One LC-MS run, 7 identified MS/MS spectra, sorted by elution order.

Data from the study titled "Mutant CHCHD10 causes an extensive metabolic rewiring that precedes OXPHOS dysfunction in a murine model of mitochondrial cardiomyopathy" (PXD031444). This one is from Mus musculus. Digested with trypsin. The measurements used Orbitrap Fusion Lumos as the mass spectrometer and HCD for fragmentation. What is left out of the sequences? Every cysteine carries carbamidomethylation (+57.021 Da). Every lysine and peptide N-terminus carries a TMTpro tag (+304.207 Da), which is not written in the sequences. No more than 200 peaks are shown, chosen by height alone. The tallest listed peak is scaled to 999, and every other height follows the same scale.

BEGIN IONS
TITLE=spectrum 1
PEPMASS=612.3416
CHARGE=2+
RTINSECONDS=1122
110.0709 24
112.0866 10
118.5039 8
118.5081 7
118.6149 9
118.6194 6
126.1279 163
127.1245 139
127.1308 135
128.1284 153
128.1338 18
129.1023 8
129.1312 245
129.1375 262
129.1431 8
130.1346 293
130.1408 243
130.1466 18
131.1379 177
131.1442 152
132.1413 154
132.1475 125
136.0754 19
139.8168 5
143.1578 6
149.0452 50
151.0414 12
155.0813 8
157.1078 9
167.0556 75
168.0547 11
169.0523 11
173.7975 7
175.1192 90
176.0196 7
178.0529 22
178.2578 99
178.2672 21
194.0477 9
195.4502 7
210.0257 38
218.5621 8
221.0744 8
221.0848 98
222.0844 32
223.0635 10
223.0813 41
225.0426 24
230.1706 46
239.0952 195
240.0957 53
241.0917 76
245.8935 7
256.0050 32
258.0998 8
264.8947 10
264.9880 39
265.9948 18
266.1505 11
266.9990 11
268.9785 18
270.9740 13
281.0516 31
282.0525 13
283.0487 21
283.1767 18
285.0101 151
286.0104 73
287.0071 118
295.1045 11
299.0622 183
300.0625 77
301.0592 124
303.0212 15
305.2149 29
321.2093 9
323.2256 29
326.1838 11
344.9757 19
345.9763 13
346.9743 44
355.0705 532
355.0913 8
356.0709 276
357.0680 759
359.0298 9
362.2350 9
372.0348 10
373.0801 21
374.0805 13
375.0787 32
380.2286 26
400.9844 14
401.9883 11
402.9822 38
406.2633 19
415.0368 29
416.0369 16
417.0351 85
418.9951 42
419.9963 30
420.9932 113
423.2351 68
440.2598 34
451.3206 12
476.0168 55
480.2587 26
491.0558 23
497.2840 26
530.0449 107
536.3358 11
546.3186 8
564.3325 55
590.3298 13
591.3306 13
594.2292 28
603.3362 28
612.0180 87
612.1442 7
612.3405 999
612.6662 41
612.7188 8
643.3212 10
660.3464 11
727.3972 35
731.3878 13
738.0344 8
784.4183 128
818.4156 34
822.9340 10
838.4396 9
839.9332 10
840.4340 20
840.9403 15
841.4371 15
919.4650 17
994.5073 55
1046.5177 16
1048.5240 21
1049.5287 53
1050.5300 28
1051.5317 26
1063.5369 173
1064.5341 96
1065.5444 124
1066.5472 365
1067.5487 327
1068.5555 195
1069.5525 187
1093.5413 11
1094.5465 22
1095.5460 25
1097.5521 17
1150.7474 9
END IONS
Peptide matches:
#1 TSAYGPPAR, very likely
Annotated peaks:
112.0866,immonium R-NH3
126.1279,tag reporter
127.1245,tag reporter
127.1308,tag reporter
128.1284,tag reporter
128.1338,tag reporter
129.1312,tag reporter
129.1375,tag reporter
129.1431,tag reporter
130.1346,tag reporter
130.1408,tag reporter
130.1466,tag reporter
131.1379,tag reporter
131.1442,tag reporter
132.1413,tag reporter
132.1475,tag reporter
136.0754,immonium Y
157.1078,y1-H2O
175.1192,y1
305.2149,cleaved tag
326.1838,y3-NH3
406.2633,b1
423.2351,y4-NH3
440.2598,y4
480.2587,y5-NH3
497.2840,y5
536.3358,a3
546.3186,b3-H2O
564.3325,b3
603.3362,parent-H2O²⁺
612.3405,parent²⁺
643.3212,y6-NH3
660.3464,y6
727.3972,b4
731.3878,y7
784.4183,b5
818.4156,y8

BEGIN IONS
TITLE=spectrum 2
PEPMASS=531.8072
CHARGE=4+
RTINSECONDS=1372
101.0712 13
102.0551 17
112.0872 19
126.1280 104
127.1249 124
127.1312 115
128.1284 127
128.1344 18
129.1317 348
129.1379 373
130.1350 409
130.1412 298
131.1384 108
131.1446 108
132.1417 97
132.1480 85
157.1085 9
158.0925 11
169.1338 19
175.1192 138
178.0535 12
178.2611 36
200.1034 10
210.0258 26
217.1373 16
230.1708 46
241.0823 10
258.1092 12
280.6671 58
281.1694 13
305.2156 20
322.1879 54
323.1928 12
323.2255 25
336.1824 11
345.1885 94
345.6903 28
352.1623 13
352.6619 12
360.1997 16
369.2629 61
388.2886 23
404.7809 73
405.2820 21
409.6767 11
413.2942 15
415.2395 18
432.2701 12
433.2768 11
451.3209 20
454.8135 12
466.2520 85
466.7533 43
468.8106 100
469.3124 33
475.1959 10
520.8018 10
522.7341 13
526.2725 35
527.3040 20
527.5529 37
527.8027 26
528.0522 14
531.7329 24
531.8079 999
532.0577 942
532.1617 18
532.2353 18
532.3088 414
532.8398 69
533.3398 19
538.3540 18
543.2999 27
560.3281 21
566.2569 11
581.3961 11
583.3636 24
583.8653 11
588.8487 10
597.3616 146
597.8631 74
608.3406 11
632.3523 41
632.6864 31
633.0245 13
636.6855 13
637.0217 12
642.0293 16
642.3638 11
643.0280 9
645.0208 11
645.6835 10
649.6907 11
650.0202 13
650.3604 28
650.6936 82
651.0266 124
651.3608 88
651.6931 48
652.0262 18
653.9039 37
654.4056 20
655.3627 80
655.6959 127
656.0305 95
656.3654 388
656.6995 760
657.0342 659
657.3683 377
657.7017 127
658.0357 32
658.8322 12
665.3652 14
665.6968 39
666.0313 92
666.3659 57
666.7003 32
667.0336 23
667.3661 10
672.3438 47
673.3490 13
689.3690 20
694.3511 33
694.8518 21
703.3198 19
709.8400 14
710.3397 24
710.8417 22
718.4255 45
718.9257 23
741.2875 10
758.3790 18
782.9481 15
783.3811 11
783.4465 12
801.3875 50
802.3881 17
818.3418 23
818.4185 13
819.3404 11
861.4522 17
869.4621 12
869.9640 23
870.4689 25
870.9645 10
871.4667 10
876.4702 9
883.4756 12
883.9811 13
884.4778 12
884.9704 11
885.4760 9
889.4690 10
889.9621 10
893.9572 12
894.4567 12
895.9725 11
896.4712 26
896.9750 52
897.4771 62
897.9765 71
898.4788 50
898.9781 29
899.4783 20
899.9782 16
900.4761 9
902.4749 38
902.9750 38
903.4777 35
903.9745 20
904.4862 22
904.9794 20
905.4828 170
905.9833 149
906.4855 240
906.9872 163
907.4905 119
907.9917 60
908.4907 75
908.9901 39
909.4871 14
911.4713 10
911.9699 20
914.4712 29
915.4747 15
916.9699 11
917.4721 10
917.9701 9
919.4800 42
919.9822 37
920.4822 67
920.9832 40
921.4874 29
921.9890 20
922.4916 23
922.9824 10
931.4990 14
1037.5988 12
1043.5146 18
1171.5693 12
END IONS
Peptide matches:
#1 KAQQELEEQTRR, near certain
Annotated peaks:
101.0712,immonium Q
102.0551,immonium E
112.0872,immonium R-NH3
126.1280,tag reporter
127.1249,tag reporter
127.1312,tag reporter
128.1284,tag reporter
128.1344,tag reporter
129.1317,tag reporter
129.1379,tag reporter
130.1350,tag reporter
130.1412,tag reporter
131.1384,tag reporter
131.1446,tag reporter
132.1417,tag reporter
132.1480,tag reporter
157.1085,y1-H2O
158.0925,y1-NH3
175.1192,y1
280.6671,y4²⁺
281.1694,y4²⁺ iso1
305.2156,cleaved tag
336.1824,y5-H2O²⁺
345.1885,y5²⁺
345.6903,y5²⁺ iso1
369.2629,b1²⁺
404.7809,b2²⁺
405.2820,b2²⁺ iso1
415.2395,y3-NH3
432.2701,y3
466.2520,y7²⁺
466.7533,y7²⁺ iso1
468.8106,b3²⁺
469.3124,b3²⁺ iso1
527.3040,parent-H2O⁴⁺
527.5529,parent-NH3⁴⁺
527.8027,parent-NH3⁴⁺ iso1
528.0522,parent-NH3⁴⁺ iso2
531.8079,parent⁴⁺
532.0577,parent⁴⁺ iso1
532.3088,parent⁴⁺ iso2
543.2999,y4-NH3
560.3281,y4
588.8487,b5-NH3²⁺
597.3616,b5²⁺
597.8631,b5²⁺ iso1
653.9039,b6²⁺
654.4056,b6²⁺ iso1
658.8322,y10²⁺
672.3438,y5-NH3
673.3490,y5-NH3 iso1
689.3690,y5
694.3511,y11²⁺
694.8518,y11²⁺ iso1
718.4255,b7²⁺
718.9257,b7²⁺ iso1
782.9481,b8²⁺
783.4465,b8²⁺ iso1
801.3875,y6-NH3
802.3881,y6-NH3 iso1
818.4185,y6
914.4712,y7-NH3
915.4747,y7-NH3 iso1
931.4990,y7
1043.5146,y8-NH3
1171.5693,y9-NH3

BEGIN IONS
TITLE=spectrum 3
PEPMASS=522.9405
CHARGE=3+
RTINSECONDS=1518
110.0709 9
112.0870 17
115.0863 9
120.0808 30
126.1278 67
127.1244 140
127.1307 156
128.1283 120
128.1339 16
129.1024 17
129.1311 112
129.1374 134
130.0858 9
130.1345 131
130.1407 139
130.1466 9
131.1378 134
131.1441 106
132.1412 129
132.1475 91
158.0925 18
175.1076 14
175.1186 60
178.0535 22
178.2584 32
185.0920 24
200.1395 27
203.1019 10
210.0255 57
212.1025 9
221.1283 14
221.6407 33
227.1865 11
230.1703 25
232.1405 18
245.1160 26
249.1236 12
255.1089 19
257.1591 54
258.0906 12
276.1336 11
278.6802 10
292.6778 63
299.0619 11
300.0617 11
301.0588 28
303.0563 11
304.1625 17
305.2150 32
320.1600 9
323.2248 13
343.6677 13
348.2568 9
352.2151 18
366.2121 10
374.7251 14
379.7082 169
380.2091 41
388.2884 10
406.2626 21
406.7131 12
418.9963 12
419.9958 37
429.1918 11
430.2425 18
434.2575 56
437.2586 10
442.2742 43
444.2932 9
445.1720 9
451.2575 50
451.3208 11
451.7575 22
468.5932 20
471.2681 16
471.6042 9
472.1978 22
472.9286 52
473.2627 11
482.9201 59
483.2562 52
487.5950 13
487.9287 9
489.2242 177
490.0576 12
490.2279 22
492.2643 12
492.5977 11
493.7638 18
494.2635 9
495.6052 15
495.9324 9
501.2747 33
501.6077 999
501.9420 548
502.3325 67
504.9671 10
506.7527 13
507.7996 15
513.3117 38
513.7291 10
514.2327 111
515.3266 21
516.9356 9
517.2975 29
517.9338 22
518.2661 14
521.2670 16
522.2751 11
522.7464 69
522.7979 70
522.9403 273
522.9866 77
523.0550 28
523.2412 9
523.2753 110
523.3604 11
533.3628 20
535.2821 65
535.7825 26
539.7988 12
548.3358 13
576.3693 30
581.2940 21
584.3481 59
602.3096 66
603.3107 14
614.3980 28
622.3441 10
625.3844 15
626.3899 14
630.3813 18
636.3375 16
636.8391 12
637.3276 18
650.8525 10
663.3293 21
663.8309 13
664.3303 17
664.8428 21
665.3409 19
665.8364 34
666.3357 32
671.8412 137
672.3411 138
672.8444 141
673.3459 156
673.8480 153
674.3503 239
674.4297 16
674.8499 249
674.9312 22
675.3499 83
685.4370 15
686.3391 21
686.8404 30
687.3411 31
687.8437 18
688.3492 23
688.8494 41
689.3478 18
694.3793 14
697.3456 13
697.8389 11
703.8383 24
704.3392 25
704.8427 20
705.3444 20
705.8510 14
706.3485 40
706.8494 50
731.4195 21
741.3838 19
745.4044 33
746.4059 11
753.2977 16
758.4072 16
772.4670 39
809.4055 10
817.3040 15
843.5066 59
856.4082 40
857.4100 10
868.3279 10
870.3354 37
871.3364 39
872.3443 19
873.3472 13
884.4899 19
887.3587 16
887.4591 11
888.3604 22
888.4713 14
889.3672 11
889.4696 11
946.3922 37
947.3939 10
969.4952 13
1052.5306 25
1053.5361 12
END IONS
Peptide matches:
#1 EM[+15.9949]IDRIPCGR, near certain
Annotated peaks:
112.0870,immonium R-NH3
126.1278,tag reporter
127.1244,tag reporter
127.1307,tag reporter
128.1283,tag reporter
128.1339,tag reporter
129.1311,tag reporter
129.1374,tag reporter
130.1345,tag reporter
130.1407,tag reporter
130.1466,tag reporter
131.1378,tag reporter
131.1441,tag reporter
132.1412,tag reporter
132.1475,tag reporter
158.0925,y1-NH3
175.1186,y1
232.1405,y2
245.1160,y4²⁺
305.2150,cleaved tag
379.7082,y6²⁺
380.2091,y6²⁺ iso1
406.2626,a1
434.2575,b1
472.1978,y4-NH3
489.2242,y4
490.2279,y4 iso1
493.7638,y8²⁺
494.2635,y8²⁺ iso1
501.6077,parent-CH4SO³⁺
501.9420,parent-CH4SO³⁺ iso1
516.9356,parent-H2O³⁺
517.2975,b2-CH4SO
522.9403,parent³⁺
539.7988,b6²⁺
581.2940,b2
602.3096,y5
603.3107,y5 iso1
630.3813,b3-CH4SO
694.3793,b3
741.3838,y6-NH3
745.4044,b4-CH4SO
746.4059,b4-CH4SO iso1
758.4072,y6
809.4055,b4
856.4082,y7-NH3
857.4100,y7-NH3 iso1
969.4952,y8-NH3

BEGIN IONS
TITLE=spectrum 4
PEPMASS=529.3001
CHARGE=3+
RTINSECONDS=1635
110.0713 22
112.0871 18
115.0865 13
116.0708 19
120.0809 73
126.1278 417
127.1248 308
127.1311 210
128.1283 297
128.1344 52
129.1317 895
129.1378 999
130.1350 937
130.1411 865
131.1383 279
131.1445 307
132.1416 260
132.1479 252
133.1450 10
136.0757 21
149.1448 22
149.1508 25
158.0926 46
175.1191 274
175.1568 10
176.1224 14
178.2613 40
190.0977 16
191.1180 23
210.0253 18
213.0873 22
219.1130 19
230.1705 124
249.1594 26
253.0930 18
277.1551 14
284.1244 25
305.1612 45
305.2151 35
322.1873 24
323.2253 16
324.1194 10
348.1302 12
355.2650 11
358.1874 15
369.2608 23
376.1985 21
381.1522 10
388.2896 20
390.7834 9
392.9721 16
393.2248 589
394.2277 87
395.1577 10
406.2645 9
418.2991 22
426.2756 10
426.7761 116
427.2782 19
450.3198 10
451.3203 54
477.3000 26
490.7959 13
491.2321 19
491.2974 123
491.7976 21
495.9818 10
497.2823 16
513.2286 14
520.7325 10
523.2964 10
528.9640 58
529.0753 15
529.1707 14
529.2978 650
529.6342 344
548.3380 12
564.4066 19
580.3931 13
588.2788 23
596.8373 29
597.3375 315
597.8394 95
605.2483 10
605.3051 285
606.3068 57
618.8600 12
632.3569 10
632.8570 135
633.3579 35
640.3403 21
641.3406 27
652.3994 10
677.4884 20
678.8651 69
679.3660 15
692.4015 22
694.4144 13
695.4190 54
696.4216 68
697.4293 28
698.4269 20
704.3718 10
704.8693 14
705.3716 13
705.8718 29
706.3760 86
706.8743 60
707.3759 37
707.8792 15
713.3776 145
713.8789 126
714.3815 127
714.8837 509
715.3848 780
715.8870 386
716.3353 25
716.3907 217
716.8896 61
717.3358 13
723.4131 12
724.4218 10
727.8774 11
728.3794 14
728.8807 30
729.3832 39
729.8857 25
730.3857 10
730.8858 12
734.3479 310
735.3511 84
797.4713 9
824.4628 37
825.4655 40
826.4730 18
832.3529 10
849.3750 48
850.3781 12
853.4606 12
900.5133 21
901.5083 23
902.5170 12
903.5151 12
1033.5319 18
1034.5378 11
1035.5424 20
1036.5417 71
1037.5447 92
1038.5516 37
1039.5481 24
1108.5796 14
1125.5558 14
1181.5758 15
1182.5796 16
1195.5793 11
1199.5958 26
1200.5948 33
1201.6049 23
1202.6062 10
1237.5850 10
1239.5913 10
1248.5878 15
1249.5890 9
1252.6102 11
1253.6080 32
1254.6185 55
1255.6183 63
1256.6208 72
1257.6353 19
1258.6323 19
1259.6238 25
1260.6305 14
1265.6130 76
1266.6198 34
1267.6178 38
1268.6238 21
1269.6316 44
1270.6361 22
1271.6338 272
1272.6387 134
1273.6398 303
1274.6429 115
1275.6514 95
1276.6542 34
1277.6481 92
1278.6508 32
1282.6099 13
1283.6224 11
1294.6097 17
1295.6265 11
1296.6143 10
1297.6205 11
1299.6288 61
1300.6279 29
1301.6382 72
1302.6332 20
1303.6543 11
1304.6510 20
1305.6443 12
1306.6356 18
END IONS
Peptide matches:
#1 KDEPDAFR, near certain
Annotated peaks:
112.0871,immonium R-NH3
120.0809,immonium F
126.1278,tag reporter
127.1248,tag reporter
127.1311,tag reporter
128.1283,tag reporter
128.1344,tag reporter
129.1317,tag reporter
129.1378,tag reporter
130.1350,tag reporter
130.1411,tag reporter
131.1383,tag reporter
131.1445,tag reporter
132.1416,tag reporter
132.1479,tag reporter
133.1450,tag reporter
158.0926,y1-NH3
175.1191,y1
176.1224,y1 iso1
284.1244,int PDA
305.1612,y2-NH3
305.2151,cleaved tag
322.1873,y2
369.2608,b1²⁺
376.1985,y3-NH3
393.2248,y3
394.2277,y3 iso1
426.7761,b2²⁺
427.2782,b2²⁺ iso1
491.2974,b3²⁺
491.7976,b3²⁺ iso1
523.2964,parent-H2O³⁺
529.2978,parent³⁺
529.6342,parent³⁺ iso1
588.2788,y5-NH3
597.3375,b5²⁺
597.8394,b5²⁺ iso1
605.3051,y5
606.3068,y5 iso1
632.8570,b6²⁺
633.3579,b6²⁺ iso1
716.3353,y6-H2O
717.3358,y6-H2O iso1
734.3479,y6
735.3511,y6 iso1
832.3529,y7-NH3
849.3750,y7
850.3781,y7 iso1

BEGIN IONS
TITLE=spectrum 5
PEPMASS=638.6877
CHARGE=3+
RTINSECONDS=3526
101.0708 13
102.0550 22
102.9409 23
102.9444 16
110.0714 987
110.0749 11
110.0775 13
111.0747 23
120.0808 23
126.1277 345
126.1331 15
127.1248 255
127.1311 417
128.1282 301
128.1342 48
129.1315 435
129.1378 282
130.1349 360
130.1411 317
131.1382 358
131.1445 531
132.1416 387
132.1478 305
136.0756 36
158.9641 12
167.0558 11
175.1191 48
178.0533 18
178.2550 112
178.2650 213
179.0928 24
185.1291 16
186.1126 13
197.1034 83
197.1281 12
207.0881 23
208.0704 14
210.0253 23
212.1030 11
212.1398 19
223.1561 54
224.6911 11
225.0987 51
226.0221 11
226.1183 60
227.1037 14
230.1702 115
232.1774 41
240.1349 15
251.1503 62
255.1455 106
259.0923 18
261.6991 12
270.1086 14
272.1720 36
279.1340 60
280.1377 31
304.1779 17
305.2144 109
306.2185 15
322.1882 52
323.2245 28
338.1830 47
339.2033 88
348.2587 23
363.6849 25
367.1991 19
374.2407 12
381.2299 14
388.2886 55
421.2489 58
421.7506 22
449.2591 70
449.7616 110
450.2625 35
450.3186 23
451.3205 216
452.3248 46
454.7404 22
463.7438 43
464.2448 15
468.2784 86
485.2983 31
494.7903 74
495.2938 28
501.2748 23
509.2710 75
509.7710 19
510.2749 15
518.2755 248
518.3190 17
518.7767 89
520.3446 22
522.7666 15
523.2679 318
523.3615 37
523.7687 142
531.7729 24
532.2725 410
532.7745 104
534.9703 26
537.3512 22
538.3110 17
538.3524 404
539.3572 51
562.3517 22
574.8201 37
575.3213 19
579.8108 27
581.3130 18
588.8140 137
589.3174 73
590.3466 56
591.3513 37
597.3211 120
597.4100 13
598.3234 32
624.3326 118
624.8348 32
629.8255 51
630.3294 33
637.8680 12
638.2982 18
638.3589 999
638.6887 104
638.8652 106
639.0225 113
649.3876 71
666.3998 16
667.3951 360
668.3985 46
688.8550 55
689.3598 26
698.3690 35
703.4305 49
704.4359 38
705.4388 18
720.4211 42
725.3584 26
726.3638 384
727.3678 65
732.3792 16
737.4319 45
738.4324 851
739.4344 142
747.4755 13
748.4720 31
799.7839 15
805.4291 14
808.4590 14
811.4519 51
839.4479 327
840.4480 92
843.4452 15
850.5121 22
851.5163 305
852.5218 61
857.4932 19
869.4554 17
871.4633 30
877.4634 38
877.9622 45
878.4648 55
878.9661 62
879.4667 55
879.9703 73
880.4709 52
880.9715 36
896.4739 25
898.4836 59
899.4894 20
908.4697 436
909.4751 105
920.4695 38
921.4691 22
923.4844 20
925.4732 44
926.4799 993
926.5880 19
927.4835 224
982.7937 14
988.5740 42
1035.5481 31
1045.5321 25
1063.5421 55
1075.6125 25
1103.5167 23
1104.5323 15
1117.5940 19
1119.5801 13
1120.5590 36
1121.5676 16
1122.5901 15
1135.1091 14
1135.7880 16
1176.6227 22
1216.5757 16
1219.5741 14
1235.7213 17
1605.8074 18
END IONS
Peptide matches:
#1 YEELSHLAESK, near certain
Annotated peaks:
102.0550,immonium E
110.0714,immonium H
111.0747,immonium H iso1
126.1277,tag reporter
126.1331,tag reporter
127.1248,tag reporter
127.1311,tag reporter
128.1282,tag reporter
128.1342,tag reporter
129.1315,tag reporter
129.1378,tag reporter
130.1349,tag reporter
130.1411,tag reporter
131.1382,tag reporter
131.1445,tag reporter
132.1416,tag reporter
132.1478,tag reporter
136.0756,immonium Y
185.1291,int LA
197.1034,int SH-CO
207.0881,int SH-H2O
223.1561,int HL-CO
225.0987,int SH
251.1503,int HL
259.0923,int EE
305.2144,cleaved tag
306.2185,cleaved tag iso1
322.1882,int HLA
338.1830,int LSH
451.3205,y1
452.3248,y1 iso1
468.2784,b1
494.7903,y6²⁺
495.2938,y6²⁺ iso1
520.3446,y2-H2O
523.2679,b6-H2O²⁺
523.7687,b6-H2O²⁺ iso1
532.2725,b6²⁺
532.7745,b6²⁺ iso1
538.3110,y7²⁺
538.3524,y2
539.3572,y2 iso1
579.8108,b7-H2O²⁺
588.8140,b7²⁺
589.3174,b7²⁺ iso1
597.3211,b2
598.3234,b2 iso1
624.3326,b8²⁺
624.8348,b8²⁺ iso1
638.6887,parent³⁺
639.0225,parent³⁺ iso1
649.3876,y3-H2O
667.3951,y3
668.3985,y3 iso1
688.8550,b9²⁺
689.3598,b9²⁺ iso1
698.3690,a3
720.4211,y4-H2O
726.3638,b3
727.3678,b3 iso1
738.4324,y4
739.4344,y4 iso1
811.4519,a4
839.4479,b4
840.4480,b4 iso1
851.5163,y5
852.5218,y5 iso1
898.4836,a5
899.4894,a5 iso1
908.4697,b5-H2O
909.4751,b5-H2O iso1
926.4799,b5
927.4835,b5 iso1
988.5740,y6
1035.5481,a6
1045.5321,b6-H2O
1063.5421,b6
1075.6125,y7
1176.6227,b7

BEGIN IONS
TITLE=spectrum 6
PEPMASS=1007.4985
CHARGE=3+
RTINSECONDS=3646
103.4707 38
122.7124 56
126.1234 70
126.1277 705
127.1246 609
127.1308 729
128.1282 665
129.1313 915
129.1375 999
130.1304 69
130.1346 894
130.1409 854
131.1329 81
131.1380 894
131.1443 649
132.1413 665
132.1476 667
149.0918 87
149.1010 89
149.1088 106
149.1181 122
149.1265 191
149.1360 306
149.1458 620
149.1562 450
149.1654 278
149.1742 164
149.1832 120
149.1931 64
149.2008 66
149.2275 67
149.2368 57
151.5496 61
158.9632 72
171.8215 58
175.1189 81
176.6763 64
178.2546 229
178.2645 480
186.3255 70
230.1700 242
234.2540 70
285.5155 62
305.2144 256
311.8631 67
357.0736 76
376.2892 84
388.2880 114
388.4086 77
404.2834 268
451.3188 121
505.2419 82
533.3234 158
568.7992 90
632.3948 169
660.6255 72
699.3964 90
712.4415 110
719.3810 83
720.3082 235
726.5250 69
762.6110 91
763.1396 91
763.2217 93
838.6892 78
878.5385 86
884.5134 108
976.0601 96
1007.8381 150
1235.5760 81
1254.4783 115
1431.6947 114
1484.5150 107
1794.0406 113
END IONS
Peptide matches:
#1 VEVKPYVLDDQMCDECQGAR, very likely
Annotated peaks:
126.1234,tag reporter
126.1277,tag reporter
127.1246,tag reporter
127.1308,tag reporter
128.1282,tag reporter
129.1313,tag reporter
129.1375,tag reporter
130.1304,tag reporter
130.1346,tag reporter
130.1409,tag reporter
131.1329,tag reporter
131.1380,tag reporter
131.1443,tag reporter
132.1413,tag reporter
132.1476,tag reporter
175.1189,y1
305.2144,cleaved tag
376.2892,a1
404.2834,b1
533.3234,b2
632.3948,b3
712.4415,b7²⁺
720.3082,y6
1235.5760,y18-H2O²⁺
1254.4783,y10
1484.5150,y12

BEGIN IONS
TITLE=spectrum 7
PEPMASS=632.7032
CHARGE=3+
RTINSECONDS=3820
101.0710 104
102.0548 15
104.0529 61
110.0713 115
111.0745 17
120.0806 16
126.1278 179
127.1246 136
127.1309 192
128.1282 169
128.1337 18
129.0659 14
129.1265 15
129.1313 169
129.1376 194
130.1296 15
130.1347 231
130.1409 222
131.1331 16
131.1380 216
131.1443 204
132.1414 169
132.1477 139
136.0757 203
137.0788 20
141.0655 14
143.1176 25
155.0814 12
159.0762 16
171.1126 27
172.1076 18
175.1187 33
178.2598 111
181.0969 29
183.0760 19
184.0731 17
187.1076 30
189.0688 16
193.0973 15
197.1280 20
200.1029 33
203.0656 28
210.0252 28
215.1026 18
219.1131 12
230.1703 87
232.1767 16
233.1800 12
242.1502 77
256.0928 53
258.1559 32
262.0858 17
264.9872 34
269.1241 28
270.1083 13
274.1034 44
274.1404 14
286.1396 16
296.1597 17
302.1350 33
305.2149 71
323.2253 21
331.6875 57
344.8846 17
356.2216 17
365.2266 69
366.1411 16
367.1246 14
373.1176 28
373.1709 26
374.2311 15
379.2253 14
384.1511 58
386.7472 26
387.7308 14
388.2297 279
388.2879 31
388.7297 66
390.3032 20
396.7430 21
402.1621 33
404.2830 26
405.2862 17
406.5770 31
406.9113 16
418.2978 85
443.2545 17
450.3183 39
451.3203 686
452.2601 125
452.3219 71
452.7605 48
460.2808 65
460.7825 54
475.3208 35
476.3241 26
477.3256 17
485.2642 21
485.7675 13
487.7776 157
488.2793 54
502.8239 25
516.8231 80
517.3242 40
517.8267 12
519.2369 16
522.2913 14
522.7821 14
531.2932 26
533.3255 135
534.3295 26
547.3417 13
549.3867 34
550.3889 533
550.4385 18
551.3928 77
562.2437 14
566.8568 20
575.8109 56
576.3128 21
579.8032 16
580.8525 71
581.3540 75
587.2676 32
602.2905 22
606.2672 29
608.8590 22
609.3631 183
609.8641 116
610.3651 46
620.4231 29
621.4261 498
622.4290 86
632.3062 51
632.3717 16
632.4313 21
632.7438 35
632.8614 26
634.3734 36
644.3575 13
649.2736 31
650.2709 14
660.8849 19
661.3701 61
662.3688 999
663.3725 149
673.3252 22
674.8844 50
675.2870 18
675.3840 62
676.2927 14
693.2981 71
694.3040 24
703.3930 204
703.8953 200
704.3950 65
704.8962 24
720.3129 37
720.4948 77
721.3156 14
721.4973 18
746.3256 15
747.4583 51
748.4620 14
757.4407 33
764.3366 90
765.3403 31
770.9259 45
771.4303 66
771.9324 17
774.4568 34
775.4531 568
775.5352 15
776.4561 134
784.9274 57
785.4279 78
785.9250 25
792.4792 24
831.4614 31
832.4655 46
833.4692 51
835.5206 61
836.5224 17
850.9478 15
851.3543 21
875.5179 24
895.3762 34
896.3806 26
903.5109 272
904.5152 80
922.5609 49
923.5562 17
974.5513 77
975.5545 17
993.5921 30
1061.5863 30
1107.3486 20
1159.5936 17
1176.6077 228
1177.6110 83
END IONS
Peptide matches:
#1 LDELQASDVAVK, near certain
Annotated peaks:
101.0710,immonium Q
102.0548,immonium E
126.1278,tag reporter
127.1246,tag reporter
127.1309,tag reporter
128.1282,tag reporter
128.1337,tag reporter
129.1265,tag reporter
129.1313,tag reporter
129.1376,tag reporter
130.1296,tag reporter
130.1347,tag reporter
130.1409,tag reporter
131.1331,tag reporter
131.1380,tag reporter
131.1443,tag reporter
132.1414,tag reporter
132.1477,tag reporter
141.0655,int AS-H2O
143.1176,int VA-CO
159.0762,int AS
171.1126,int VA
172.1076,int QA-CO
187.1076,int DV-CO
200.1029,int QA
203.0656,int SD
215.1026,int DV
242.1502,int LQ
256.0928,int ASD-H2O
274.1034,int ASD
286.1396,int DVA
302.1350,int SDV
305.2149,cleaved tag
373.1709,int ASDV
390.3032,a1
402.1621,int QASD
418.2978,b1
451.3203,y1
452.3219,y1 iso1
533.3255,b2
534.3295,b2 iso1
550.3889,y2
551.3928,y2 iso1
608.8590,y9-H2O²⁺
609.3631,y9-NH3²⁺
609.8641,y9-NH3²⁺ iso1
610.3651,y9-NH3²⁺ iso2
621.4261,y3
622.4290,y3 iso1
634.3734,a3
644.3575,b3-H2O
662.3688,b3
663.3725,b3 iso1
720.4948,y4
721.4973,y4 iso1
747.4583,a4
748.4620,a4 iso1
757.4407,b4-H2O
775.4531,b4
776.4561,b4 iso1
835.5206,y5
836.5224,y5 iso1
875.5179,a5
903.5109,b5
904.5152,b5 iso1
922.5609,y6
923.5562,y6 iso1
974.5513,b6
975.5545,b6 iso1
993.5921,y7
1061.5863,b7
1176.6077,b8
1177.6110,b8 iso1